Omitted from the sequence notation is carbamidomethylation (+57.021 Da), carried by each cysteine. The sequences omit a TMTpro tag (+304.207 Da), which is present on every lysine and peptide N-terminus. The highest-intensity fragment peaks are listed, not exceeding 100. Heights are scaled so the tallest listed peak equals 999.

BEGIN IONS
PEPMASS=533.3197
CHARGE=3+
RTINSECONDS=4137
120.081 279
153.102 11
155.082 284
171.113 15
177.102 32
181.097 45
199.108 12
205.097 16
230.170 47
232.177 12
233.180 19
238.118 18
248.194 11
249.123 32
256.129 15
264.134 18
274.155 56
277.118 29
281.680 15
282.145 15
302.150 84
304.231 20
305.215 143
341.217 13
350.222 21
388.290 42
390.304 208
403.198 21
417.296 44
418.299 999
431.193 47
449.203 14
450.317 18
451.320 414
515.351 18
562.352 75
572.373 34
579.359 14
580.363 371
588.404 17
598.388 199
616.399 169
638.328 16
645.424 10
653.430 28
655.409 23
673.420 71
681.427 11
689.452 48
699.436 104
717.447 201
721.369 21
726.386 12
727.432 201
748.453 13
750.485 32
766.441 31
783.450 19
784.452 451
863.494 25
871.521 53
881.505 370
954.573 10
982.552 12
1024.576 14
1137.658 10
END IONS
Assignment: IPTTPGFEK
Assignment confidence: secure, 99%
Molecular formula: C62[13C]14H122N12[15N]4O20; Theoretical neutral mass: 1596.9372 Da; Error: +0.0 ppm; Intensity explained: 88%; Bonds covered: 8 of 8; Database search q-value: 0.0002; Neutral mass: 1596.937 Da
Ion assignments: b1+ = 418.299, y4+ = 784.452, y1+ = 451.320, y2+ = 580.363, y5+ = 881.505, int(PG) = 155.082, immonium F = 120.081, a1+ = 390.304, b4+ = 717.447, y3+ = 727.432, b3-H2O+ = 598.388, b3+ = 616.399, intact tag = 305.215, b4-H2O+ = 699.436, int(PGF) = 302.150, y2-H2O+ = 562.352, b6+ = 871.521, a4+ = 689.452, int(PGFE) = 431.193, int(PT-H2O) = 181.097, int(FE-CO) = 249.123, int(GF-CO) = 177.102, y4-H2O+ = 766.441, int(FE) = 277.118, y5-H2O+ = 863.494, int(TPGF) = 403.198, b2+ = 515.351, int(TPG-H2O) = 238.118, a3+ = 588.404, int(GF) = 205.097, int(TPG) = 256.129, y2-H2O++ = 281.680, int(PT-CO) = 171.113, int(PT) = 199.108, y6+ = 982.552

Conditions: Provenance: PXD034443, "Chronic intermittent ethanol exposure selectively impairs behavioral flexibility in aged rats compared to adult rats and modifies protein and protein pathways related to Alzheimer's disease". Sample from Rattus norvegicus. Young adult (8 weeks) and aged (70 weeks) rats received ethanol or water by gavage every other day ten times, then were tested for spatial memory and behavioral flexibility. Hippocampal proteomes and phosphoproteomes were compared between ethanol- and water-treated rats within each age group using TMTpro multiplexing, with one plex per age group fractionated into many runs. Recorded for this sample: material: hippocampus; time: young adult (8 weeks old at start); tmt mix: ethanol gavage and water gavage rats; fraction: 10. Enzyme used for proteolysis: trypsin. The data come from Q Exactive HF.